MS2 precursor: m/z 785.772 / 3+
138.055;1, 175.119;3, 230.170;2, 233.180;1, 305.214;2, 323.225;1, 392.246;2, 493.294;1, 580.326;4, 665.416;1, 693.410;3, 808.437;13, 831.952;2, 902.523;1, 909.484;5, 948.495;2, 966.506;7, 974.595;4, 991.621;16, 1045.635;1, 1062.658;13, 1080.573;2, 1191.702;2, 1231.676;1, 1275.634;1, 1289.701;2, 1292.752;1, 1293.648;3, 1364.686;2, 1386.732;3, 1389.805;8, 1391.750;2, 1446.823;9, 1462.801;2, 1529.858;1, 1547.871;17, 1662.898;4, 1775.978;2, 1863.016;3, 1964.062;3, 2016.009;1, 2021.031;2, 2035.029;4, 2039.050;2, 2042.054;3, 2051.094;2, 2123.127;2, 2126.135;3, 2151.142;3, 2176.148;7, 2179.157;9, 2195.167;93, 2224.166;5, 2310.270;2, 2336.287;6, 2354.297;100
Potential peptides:
* [+304.2071]-STSIDTGPTEAPSSLK[+304.2071]R (0.99)
Elemental formula: C88[13C]14H173N23[15N]4O35
Bond coverage: 12 of 16
Protein: Intersectin-1 (Itsn1, Q9WVE9)
Protein positions: 968-984
Species: Rattus norvegicus
Stretches of unproven order: P12-K16
What each peak is:
- y1, 175.119
- tag ion, 305.214
- b1, 392.246
- b2, 493.294
- b3, 580.326
- a4, 665.416
- b4, 693.410
- b5, 808.437
- y13++, 831.952
- b6, 909.484
- b7-H2O, 948.495
- b7, 966.506
- y6-NH3, 974.595
- y6, 991.621
- y7-NH3, 1045.635
- y7, 1062.658
- y8, 1191.702
- b10-H2O, 1275.634
- y9, 1292.752
- b10, 1293.648
- b11, 1364.686
- y10, 1389.805
- y11, 1446.823
- y12-H2O, 1529.858
- y12, 1547.871
- y13, 1662.898
- y14, 1775.978
- y15, 1863.016
- y16, 1964.062

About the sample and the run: The sample derives from Rattus norvegicus. Digestion of the proteins employed trypsin. Acquisition was done on Q Exactive HF.